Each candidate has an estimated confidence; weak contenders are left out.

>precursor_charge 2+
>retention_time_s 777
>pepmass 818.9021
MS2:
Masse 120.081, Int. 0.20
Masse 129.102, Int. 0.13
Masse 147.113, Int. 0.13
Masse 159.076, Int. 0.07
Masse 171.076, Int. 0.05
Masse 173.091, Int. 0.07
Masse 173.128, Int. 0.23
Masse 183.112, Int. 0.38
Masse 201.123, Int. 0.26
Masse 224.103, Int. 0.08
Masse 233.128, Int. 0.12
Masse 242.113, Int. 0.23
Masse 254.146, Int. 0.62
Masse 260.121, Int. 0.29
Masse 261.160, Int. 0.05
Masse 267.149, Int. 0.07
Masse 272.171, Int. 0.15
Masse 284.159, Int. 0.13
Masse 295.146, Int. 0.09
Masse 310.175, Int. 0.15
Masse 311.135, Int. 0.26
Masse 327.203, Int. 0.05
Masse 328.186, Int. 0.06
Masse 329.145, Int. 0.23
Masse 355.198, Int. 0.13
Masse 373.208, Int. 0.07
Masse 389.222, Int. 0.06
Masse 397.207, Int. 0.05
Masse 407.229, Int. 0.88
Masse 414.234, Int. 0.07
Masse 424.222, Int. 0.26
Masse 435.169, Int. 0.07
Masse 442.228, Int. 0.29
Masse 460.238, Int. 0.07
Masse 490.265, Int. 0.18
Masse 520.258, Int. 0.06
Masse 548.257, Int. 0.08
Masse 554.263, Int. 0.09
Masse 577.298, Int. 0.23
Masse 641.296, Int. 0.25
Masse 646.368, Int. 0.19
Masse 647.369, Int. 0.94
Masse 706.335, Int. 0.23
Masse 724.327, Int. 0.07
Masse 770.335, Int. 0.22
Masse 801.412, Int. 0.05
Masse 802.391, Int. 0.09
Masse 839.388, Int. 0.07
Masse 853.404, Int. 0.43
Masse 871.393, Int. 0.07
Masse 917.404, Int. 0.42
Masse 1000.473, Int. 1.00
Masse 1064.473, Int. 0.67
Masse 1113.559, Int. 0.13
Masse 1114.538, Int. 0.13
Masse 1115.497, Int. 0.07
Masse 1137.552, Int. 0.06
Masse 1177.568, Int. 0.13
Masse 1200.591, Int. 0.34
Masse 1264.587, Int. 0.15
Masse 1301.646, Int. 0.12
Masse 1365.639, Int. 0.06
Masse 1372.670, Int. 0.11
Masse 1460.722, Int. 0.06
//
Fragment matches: y1 +K at 147.113; y2 +Y at 310.175; y3 +P at 407.229; y4 +M(+15.99) at 554.263; y5 +S at 641.296; y6 +E at 770.335; y7 +F at 917.404; y8 +F at 1064.473; y9 +I at 1177.568; y10 +S at 1264.587; y11 +T at 1365.639; b2 +IS at 201.123; b4 +AT at 373.208; b5 +S at 460.238; y1-H2O at 129.102; y4-CH4SO at 490.265; y5-CH4SO at 577.298; y6-CH4SO at 706.335; y7-CH4SO at 853.404; y8-CH4SO at 1000.473; y9-CH4SO at 1113.559; y10-CH4SO at 1200.591; y11-CH4SO at 1301.646; y12-CH4SO at 1372.670; b2-H2O at 183.112; b3-H2O at 254.146; b4-H2O at 355.198; b5-H2O at 442.228; a2 at 173.128; internal-SA at 159.076; internal-AT at 173.091; internal-SAT-H2O at 242.113; internal-SAT at 260.121; internal-IF at 261.160; internal-FF-CO at 267.149; internal-FF at 295.146; F immonium at 120.081
Proposed sequence: ISATSIFFESM(+15.99)PYK
ID confidence: confident, 99%
Mods: oxidation on M11 | Monoisotopic mass: 1635.7854 Da | Matched intensity: 72% | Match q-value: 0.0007 | Observed mass: 1635.790 Da

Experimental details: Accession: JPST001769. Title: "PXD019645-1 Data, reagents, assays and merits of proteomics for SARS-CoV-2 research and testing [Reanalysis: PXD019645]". Peptides were generated by digestion with trypsin. Acquisition was done on Orbitrap Fusion Lumos.